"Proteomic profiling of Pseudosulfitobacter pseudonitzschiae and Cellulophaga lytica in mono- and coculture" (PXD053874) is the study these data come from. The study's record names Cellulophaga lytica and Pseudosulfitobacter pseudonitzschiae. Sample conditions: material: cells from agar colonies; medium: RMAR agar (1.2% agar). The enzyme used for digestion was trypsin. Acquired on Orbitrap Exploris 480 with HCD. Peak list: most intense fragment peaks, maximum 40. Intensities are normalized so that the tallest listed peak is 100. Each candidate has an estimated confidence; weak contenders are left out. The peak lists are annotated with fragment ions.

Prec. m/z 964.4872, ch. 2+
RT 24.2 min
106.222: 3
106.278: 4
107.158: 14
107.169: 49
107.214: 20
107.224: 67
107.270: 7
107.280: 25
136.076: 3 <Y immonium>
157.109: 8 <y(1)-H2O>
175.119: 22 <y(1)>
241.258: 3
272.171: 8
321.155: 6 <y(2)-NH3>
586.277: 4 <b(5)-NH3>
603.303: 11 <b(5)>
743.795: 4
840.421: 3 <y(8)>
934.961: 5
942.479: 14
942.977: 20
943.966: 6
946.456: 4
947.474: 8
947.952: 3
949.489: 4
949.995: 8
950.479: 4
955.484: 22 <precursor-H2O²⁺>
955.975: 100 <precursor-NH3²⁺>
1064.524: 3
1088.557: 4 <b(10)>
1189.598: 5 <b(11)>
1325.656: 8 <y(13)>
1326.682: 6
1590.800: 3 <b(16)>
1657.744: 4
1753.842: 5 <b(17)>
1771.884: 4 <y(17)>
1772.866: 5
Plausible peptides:
1. RQGFNPSTSITGGSSIYR, 90%
Explained intensity: 41%; Cleavages seen: 6 of 17; Organism: Cellulophaga lytica; Precursor neutral mass: 1926.960 Da; Stretches of unproven order: Q2-N5, P6-I10, G12-I16